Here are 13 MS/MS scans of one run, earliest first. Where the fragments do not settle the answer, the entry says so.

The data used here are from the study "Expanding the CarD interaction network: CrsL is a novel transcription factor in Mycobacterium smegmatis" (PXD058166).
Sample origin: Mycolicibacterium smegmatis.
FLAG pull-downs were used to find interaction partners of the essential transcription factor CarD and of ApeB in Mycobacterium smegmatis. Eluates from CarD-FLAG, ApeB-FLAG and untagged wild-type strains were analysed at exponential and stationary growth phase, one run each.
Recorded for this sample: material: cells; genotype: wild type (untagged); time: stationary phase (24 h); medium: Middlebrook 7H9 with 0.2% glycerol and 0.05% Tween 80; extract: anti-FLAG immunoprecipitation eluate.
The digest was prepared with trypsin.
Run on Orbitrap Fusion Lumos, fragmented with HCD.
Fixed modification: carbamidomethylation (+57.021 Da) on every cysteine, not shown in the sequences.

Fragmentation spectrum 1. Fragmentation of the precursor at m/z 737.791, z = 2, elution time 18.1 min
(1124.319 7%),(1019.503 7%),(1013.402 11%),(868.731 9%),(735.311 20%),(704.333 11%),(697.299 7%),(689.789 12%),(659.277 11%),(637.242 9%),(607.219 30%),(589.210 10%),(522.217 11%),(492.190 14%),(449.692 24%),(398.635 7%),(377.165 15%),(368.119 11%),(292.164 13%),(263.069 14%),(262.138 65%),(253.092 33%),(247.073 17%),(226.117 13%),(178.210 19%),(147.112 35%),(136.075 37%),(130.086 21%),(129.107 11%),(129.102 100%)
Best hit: none found

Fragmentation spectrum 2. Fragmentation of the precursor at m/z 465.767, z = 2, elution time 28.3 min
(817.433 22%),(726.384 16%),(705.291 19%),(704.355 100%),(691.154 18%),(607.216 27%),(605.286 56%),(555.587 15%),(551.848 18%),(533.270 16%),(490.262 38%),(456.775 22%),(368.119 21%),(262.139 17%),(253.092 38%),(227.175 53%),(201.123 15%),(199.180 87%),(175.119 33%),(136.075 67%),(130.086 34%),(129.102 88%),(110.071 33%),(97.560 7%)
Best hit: LLVDSVER
Conf.: very likely, 95%
Alternatives: none in contention
Peak annotations:
(817.433 22%) y7,(726.384 16%) unknown,(705.291 19%) unknown,(704.355 100%) y6,(691.154 18%) unknown,(607.216 27%) unknown,(605.286 56%) y5,(555.587 15%) unknown,(551.848 18%) unknown,(533.270 16%) unknown,(490.262 38%) y4,(456.775 22%) unknown,(368.119 21%) unknown,(262.139 17%) unknown,(253.092 38%) unknown,(227.175 53%) b2,(201.123 15%) unknown,(199.180 87%) a2,(175.119 33%) y1,(136.075 67%) unknown,(130.086 34%) unknown,(129.102 88%) unknown,(110.071 33%) unknown,(97.560 7%) unknown

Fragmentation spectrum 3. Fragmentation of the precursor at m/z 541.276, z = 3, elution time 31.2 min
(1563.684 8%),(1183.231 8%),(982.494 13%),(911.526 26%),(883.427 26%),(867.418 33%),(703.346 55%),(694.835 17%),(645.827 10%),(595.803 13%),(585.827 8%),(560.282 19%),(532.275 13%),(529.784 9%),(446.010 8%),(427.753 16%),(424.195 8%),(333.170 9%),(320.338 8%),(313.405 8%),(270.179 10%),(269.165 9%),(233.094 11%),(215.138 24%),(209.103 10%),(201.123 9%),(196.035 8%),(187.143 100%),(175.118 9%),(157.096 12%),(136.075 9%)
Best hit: TMVTMM(ox)PEALTKPR
Conf.: very likely, 85%
Alternatives: TMVTM(ox)MPEALTKPR [long shot, 5%]
Localization is not certain.
Peak annotations under the best match:
(1563.684 8%) unknown,(1183.231 8%) unknown,(982.494 13%) unknown,(911.526 26%) y8,(883.427 26%) unknown,(867.418 33%) unknown,(703.346 55%) unknown,(694.835 17%) unknown,(645.827 10%) y11^2,(595.803 13%) unknown,(585.827 8%) unknown,(560.282 19%) unknown,(532.275 13%) unknown,(529.784 9%) y9^2,(446.010 8%) unknown,(427.753 16%) unknown,(424.195 8%) unknown,(333.170 9%) unknown,(320.338 8%) unknown,(313.405 8%) unknown,(270.179 10%) unknown,(269.165 9%) unknown,(233.094 11%) b2,(215.138 24%) unknown,(209.103 10%) unknown,(201.123 9%) unknown,(196.035 8%) unknown,(187.143 100%) unknown,(175.118 9%) y1,(157.096 12%) unknown,(136.075 9%) unknown

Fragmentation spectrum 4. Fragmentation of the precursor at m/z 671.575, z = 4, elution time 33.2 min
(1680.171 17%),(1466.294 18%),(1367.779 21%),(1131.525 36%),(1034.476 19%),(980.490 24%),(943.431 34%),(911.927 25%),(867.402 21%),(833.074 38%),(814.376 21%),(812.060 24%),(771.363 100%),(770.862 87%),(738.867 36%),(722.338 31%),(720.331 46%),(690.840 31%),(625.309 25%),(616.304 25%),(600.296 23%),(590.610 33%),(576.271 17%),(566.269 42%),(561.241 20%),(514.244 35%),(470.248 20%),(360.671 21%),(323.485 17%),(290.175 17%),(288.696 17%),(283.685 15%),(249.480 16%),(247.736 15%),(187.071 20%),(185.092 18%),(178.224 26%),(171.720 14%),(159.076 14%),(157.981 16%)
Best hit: ADPSKVSIGGGSSPGGPDHLFPM(ox)ETAR
Conf.: very likely, 90%
Alternatives: none in contention
Peak annotations:
(1680.171 17%) unknown,(1466.294 18%) unknown,(1367.779 21%) unknown,(1131.525 36%) unknown,(1034.476 19%) y21-18^2,(980.490 24%) y8,(943.431 34%) y19^2,(911.927 25%) unknown,(867.402 21%) y7,(833.074 38%) y25^3,(814.376 21%) y15^2,(812.060 24%) unknown,(771.363 100%) y14^2 M+1,(770.862 87%) y14^2,(738.867 36%) y14-64^2,(722.338 31%) y13^2,(720.331 46%) y6,(690.840 31%) unknown,(625.309 25%) unknown,(616.304 25%) unknown,(600.296 23%) unknown,(590.610 33%) unknown,(576.271 17%) unknown,(566.269 42%) unknown,(561.241 20%) int. PGGPDH,(514.244 35%) y14^3,(470.248 20%) unknown,(360.671 21%) y6^2,(323.485 17%) unknown,(290.175 17%) unknown,(288.696 17%) unknown,(283.685 15%) unknown,(249.480 16%) unknown,(247.736 15%) unknown,(187.071 20%) b2,(185.092 18%) unknown,(178.224 26%) unknown,(171.720 14%) unknown,(159.076 14%) a2,(157.981 16%) unknown

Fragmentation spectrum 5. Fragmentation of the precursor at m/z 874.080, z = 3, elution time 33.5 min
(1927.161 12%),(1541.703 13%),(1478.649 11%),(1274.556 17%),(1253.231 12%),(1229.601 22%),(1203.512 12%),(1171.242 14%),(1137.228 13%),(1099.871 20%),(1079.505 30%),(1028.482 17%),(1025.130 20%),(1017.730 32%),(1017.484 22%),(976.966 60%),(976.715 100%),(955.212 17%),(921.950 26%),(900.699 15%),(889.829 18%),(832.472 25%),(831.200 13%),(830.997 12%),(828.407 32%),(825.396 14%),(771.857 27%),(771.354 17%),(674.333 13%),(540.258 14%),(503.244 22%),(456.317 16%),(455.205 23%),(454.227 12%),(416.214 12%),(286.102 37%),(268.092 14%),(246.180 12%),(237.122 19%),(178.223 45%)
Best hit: HAKGEEGAEVAPGLAEDMPEVSPDGK
Conf.: very likely, 90%
Alternatives: none in contention
Peak annotations:
(1927.161 12%) unknown,(1541.703 13%) y15,(1478.649 11%) unknown,(1274.556 17%) y12,(1253.231 12%) unknown,(1229.601 22%) unknown,(1203.512 12%) y11,(1171.242 14%) unknown,(1137.228 13%) unknown,(1099.871 20%) unknown,(1079.505 30%) b11,(1028.482 17%) unknown,(1025.130 20%) unknown,(1017.730 32%) unknown,(1017.484 22%) unknown,(976.966 60%) unknown,(976.715 100%) unknown,(955.212 17%) unknown,(921.950 26%) unknown,(900.699 15%) unknown,(889.829 18%) unknown,(832.472 25%) unknown,(831.200 13%) unknown,(830.997 12%) unknown,(828.407 32%) y8,(825.396 14%) unknown,(771.857 27%) y15^2 M+1,(771.354 17%) y15^2,(674.333 13%) unknown,(540.258 14%) b11^2,(503.244 22%) y5,(456.317 16%) unknown,(455.205 23%) b9^2,(454.227 12%) unknown,(416.214 12%) y4,(286.102 37%) unknown,(268.092 14%) unknown,(246.180 12%) unknown,(237.122 19%) unknown,(178.223 45%) unknown

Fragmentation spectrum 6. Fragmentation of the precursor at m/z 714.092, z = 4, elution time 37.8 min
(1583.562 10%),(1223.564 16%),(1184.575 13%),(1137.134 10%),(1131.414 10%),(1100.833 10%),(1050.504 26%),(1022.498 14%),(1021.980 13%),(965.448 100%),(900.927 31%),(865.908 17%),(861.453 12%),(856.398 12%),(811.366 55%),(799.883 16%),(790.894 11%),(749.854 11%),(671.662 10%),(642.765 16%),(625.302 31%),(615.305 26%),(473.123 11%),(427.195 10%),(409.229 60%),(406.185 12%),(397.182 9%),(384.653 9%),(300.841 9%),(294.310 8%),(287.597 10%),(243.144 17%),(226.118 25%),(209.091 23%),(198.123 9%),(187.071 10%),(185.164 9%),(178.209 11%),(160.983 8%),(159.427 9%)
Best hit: EQNIRDDLLTRDEMAELGETDPHR
Conf.: very likely, 90%
Alternatives: none in contention
Peak annotations:
(1583.562 10%) unknown,(1223.564 16%) unknown,(1184.575 13%) unknown,(1137.134 10%) unknown,(1131.414 10%) unknown,(1100.833 10%) unknown,(1050.504 26%) b18^2,(1022.498 14%) unknown,(1021.980 13%) b17^2,(965.448 100%) b16^2,(900.927 31%) b15^2,(865.908 17%) unknown,(861.453 12%) unknown,(856.398 12%) b14-18^2,(811.366 55%) y7,(799.883 16%) b13^2,(790.894 11%) unknown,(749.854 11%) unknown,(671.662 10%) unknown,(642.765 16%) unknown,(625.302 31%) y5,(615.305 26%) unknown,(473.123 11%) unknown,(427.195 10%) b7-18^2,(409.229 60%) y3,(406.185 12%) y7^2,(397.182 9%) y7-18^2,(384.653 9%) unknown,(300.841 9%) unknown,(294.310 8%) unknown,(287.597 10%) unknown,(243.144 17%) unknown,(226.118 25%) unknown,(209.091 23%) unknown,(198.123 9%) unknown,(187.071 10%) int. GE,(185.164 9%) unknown,(178.209 11%) unknown,(160.983 8%) unknown,(159.427 9%) unknown

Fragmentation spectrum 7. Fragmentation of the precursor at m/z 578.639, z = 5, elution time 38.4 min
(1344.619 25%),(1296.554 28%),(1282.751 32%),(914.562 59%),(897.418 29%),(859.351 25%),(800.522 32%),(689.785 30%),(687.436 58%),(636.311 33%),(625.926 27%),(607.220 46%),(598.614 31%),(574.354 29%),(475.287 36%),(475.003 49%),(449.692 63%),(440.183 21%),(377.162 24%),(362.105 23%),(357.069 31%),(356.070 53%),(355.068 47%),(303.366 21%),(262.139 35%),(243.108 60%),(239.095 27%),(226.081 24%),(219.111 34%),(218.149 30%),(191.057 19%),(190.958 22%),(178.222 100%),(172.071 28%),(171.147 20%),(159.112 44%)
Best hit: unassigned

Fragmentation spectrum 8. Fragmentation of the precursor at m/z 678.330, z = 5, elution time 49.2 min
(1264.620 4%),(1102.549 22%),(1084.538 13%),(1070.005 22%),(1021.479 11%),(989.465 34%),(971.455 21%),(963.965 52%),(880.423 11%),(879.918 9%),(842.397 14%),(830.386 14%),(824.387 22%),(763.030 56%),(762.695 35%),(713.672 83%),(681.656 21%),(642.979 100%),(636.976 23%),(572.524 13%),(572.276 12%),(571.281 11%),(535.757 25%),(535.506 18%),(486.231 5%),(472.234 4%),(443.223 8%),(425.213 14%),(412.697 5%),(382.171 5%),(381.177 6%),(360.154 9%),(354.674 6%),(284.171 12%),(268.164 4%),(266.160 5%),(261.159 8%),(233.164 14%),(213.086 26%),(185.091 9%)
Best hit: LGSGGAPGTGSFLFPDPAVEHEALTEAAHASEHK
Conf.: very likely, 90%
Alternatives: none in contention
Peak annotations:
(1264.620 4%) y12,(1102.549 22%) b13,(1084.538 13%) b13-18,(1070.005 22%) y20^2,(1021.479 11%) y19^2,(989.465 34%) b12,(971.455 21%) b12-18,(963.965 52%) y18^2,(880.423 11%) y16^2 M+1,(879.918 9%) y16^2,(842.397 14%) b11,(830.386 14%) y15^2,(824.387 22%) b11-18,(763.030 56%) y21^3 M+1,(762.695 35%) y21^3,(713.672 83%) y20^3,(681.656 21%) unknown,(642.979 100%) y18^3,(636.976 23%) unknown,(572.524 13%) unknown,(572.276 12%) unknown,(571.281 11%) y5,(535.757 25%) unknown,(535.506 18%) unknown,(486.231 5%) unknown,(472.234 4%) unknown,(443.223 8%) b6,(425.213 14%) b6-18,(412.697 5%) unknown,(382.171 5%) unknown,(381.177 6%) int. PDPA,(360.154 9%) int. FPD,(354.674 6%) y6^2,(284.171 12%) y2,(268.164 4%) int. PAV,(266.160 5%) y2-18,(261.159 8%) int. FL,(233.164 14%) int. FL-28,(213.086 26%) int. PD,(185.091 9%) int. PD-28

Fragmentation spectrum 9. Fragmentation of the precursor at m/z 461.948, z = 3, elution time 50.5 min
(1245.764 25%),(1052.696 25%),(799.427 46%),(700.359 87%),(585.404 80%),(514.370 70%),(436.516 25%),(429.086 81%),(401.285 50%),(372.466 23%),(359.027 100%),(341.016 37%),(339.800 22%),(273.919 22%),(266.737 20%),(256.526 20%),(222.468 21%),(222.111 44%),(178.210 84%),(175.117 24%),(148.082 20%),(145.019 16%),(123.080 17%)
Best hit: DRIVSEVAIILR
Conf.: very likely, 90%
Alternatives: none in contention
Peak annotations:
(1245.764 25%) unknown,(1052.696 25%) unknown,(799.427 46%) b7,(700.359 87%) b6,(585.404 80%) y5,(514.370 70%) y4,(436.516 25%) unknown,(429.086 81%) unknown,(401.285 50%) y3,(372.466 23%) unknown,(359.027 100%) unknown,(341.016 37%) unknown,(339.800 22%) unknown,(273.919 22%) unknown,(266.737 20%) unknown,(256.526 20%) unknown,(222.468 21%) unknown,(222.111 44%) unknown,(178.210 84%) unknown,(175.117 24%) y1,(148.082 20%) unknown,(145.019 16%) unknown,(123.080 17%) unknown

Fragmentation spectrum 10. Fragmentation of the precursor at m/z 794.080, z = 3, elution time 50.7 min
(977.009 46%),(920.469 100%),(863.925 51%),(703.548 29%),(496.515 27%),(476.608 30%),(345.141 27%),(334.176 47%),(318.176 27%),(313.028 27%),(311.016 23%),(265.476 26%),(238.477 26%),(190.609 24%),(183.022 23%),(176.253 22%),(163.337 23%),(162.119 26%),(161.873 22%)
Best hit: ANLEILFDADLAHRPALETDR
Conf.: toss-up, 60%
Alternatives: none of these [toss-up, 40%]
Peak annotations:
(977.009 46%) y17^2,(920.469 100%) y16^2,(863.925 51%) y15^2,(703.548 29%) unknown,(496.515 27%) unknown,(476.608 30%) unknown,(345.141 27%) unknown,(334.176 47%) unknown,(318.176 27%) unknown,(313.028 27%) unknown,(311.016 23%) unknown,(265.476 26%) unknown,(238.477 26%) unknown,(190.609 24%) unknown,(183.022 23%) unknown,(176.253 22%) unknown,(163.337 23%) unknown,(162.119 26%) unknown,(161.873 22%) unknown

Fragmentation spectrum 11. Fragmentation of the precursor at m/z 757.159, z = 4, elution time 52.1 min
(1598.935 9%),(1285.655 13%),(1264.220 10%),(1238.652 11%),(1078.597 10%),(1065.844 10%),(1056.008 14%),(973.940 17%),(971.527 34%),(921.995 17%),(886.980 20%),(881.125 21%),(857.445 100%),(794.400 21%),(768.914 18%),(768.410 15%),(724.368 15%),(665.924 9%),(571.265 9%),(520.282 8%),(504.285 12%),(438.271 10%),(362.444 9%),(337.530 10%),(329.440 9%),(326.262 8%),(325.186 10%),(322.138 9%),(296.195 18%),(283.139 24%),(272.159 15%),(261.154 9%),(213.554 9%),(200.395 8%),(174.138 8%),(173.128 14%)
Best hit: LSLAAPDDSTIVAHVGAEQNLPLLRPGDR
Conf.: toss-up, 60%
Alternatives: none of these [toss-up, 40%]
Peak annotations:
(1598.935 9%) unknown,(1285.655 13%) y24^2,(1264.220 10%) unknown,(1238.652 11%) unknown,(1078.597 10%) y20^2,(1065.844 10%) unknown,(1056.008 14%) unknown,(973.940 17%) unknown,(971.527 34%) y18^2,(921.995 17%) y17^2,(886.980 20%) unknown,(881.125 21%) y25^3,(857.445 100%) y24^3,(794.400 21%) unknown,(768.914 18%) y14^2 M+1,(768.410 15%) y14^2,(724.368 15%) unknown,(665.924 9%) unknown,(571.265 9%) unknown,(520.282 8%) unknown,(504.285 12%) unknown,(438.271 10%) b5-18,(362.444 9%) unknown,(337.530 10%) unknown,(329.440 9%) unknown,(326.262 8%) unknown,(325.186 10%) int. NLP,(322.138 9%) unknown,(296.195 18%) b3-18,(283.139 24%) unknown,(272.159 15%) int. SLA,(261.154 9%) unknown,(213.554 9%) unknown,(200.395 8%) unknown,(174.138 8%) unknown,(173.128 14%) a2

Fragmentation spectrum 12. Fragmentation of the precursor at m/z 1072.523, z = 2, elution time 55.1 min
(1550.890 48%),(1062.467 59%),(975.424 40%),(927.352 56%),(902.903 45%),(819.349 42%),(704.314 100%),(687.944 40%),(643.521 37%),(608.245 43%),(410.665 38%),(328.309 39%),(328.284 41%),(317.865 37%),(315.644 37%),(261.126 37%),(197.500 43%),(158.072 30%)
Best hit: GTVEGTPLDLVSGVDPTDSER
Conf.: toss-up, 60%
Alternatives: none of these [toss-up, 40%]
Peak annotations:
(1550.890 48%) unknown,(1062.467 59%) y10,(975.424 40%) y9,(927.352 56%) unknown,(902.903 45%) unknown,(819.349 42%) y7,(704.314 100%) y6,(687.944 40%) unknown,(643.521 37%) unknown,(608.245 43%) unknown,(410.665 38%) unknown,(328.309 39%) unknown,(328.284 41%) unknown,(317.865 37%) unknown,(315.644 37%) unknown,(261.126 37%) unknown,(197.500 43%) unknown,(158.072 30%) unknown

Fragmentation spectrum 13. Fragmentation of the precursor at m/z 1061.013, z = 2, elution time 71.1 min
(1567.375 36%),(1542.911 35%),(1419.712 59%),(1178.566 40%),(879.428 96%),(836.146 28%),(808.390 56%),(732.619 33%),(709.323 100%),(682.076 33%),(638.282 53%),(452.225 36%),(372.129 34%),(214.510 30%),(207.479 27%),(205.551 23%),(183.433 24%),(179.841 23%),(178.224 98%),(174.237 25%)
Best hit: GVDESDVLQDAIAVAADYNR
Conf.: very likely, 90%
Alternatives: none in contention
Peak annotations:
(1567.375 36%) unknown,(1542.911 35%) unknown,(1419.712 59%) y13,(1178.566 40%) y11,(879.428 96%) y8,(836.146 28%) unknown,(808.390 56%) y7,(732.619 33%) unknown,(709.323 100%) y6,(682.076 33%) unknown,(638.282 53%) y5,(452.225 36%) y3,(372.129 34%) unknown,(214.510 30%) unknown,(207.479 27%) unknown,(205.551 23%) unknown,(183.433 24%) unknown,(179.841 23%) unknown,(178.224 98%) unknown,(174.237 25%) unknown